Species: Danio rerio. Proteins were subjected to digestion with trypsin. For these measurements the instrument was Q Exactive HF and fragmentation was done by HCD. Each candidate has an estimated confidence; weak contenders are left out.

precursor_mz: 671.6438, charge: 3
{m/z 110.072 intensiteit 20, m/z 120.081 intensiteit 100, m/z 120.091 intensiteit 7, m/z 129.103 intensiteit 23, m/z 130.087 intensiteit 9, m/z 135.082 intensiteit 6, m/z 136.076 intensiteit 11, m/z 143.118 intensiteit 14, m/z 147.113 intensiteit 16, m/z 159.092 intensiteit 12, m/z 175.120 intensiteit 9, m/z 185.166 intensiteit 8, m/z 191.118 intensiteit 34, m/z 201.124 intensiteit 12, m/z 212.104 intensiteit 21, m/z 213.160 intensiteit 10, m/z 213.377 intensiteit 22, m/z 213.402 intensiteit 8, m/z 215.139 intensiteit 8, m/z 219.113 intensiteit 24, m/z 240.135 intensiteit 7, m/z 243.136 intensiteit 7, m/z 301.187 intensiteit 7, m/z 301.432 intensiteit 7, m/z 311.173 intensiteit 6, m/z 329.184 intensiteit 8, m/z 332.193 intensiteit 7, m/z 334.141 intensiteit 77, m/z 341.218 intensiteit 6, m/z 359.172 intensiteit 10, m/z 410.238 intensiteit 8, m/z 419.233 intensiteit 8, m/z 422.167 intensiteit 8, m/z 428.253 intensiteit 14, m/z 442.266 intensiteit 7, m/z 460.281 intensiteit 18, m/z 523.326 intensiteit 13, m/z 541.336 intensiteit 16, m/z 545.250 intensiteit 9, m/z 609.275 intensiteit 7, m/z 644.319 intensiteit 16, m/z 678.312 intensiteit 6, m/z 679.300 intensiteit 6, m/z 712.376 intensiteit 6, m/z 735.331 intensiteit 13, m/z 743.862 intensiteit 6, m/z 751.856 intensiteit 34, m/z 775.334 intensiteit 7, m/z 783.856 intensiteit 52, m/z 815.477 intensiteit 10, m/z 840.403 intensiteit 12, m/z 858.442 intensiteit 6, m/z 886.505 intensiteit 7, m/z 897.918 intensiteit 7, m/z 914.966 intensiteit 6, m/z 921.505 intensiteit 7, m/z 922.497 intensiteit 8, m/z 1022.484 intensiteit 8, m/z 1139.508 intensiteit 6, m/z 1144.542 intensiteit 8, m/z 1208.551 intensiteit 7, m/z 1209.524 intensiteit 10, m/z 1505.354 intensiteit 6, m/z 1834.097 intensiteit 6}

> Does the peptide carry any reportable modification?
Yes, oxidation on M11.

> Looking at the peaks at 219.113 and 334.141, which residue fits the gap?
It works out to 115.028, which fits aspartate (D) (residue mass 115.027).

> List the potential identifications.
FADLPNFADYM[Oxidation]HDKGQK
Probability correct: 99%
Alternatives: none

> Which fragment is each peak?
147.11 (y1), 332.19 (y3), 460.28 (y4), 712.38 (y6), 1022.48 (y8), 1208.55 (y10), 678.31 (y11(2+)), 735.33 (y12(2+)), 783.86 (y13(2+)), 840.40 (y14(2+)), 897.92 (y15(2+)), 219.11 (b2), 334.14 (b3), 129.10 (y1-H2O), 130.09 (y1-NH3), 1144.54 (y10-CH4SO), 751.86 (y13-CH4SO(2+)), 775.33 (y13-NH3(2+)), 191.12 (a2), 212.10 (internal PN), 359.17 (internal PNF), 110.07 (Imm-H), 120.08 (Imm-F), 136.08 (Imm-Y)